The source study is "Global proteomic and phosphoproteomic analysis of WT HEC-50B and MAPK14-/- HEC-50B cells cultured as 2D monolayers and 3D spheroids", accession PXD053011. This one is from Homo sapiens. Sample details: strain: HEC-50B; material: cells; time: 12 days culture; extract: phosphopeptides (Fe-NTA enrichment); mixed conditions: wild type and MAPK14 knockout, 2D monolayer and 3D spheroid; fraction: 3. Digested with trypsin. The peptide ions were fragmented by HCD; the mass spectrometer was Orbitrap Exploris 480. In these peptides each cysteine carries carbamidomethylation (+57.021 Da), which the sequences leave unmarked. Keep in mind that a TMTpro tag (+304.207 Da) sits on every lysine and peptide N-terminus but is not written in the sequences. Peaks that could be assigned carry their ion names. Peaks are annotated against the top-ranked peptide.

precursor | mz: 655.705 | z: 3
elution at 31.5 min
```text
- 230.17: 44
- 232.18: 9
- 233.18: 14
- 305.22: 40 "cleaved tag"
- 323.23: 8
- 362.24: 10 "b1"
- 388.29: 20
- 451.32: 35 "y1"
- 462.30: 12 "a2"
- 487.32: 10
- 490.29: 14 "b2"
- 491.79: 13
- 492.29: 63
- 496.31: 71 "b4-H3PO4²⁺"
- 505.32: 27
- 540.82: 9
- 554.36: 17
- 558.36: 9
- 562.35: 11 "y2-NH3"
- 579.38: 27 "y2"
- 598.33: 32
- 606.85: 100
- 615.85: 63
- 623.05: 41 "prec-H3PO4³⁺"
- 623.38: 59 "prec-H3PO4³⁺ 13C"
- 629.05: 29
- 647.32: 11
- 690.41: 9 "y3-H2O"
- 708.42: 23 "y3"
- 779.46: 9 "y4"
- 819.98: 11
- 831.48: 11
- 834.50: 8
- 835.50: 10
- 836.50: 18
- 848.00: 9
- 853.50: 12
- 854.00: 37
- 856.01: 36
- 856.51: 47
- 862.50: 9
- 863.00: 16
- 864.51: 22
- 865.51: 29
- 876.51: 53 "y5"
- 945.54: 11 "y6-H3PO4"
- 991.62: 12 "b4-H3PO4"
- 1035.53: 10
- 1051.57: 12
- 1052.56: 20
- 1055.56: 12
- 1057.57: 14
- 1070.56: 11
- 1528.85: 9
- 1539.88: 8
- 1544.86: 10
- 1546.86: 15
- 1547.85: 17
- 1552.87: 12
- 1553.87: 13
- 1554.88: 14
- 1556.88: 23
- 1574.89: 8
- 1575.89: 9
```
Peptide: GQKS[Phospho]PAEQK
Reliability: 0.99
Formula: C64[13C]21H145N16[15N]6O27P; Theoretical neutral mass: 1964.0914 Da; Intensity explained: 31%; Cleavages seen: 7 of 8; Taxon: Homo sapiens; Observed mass: 1964.093 Da; Residues whose order the peaks leave open: K3-S4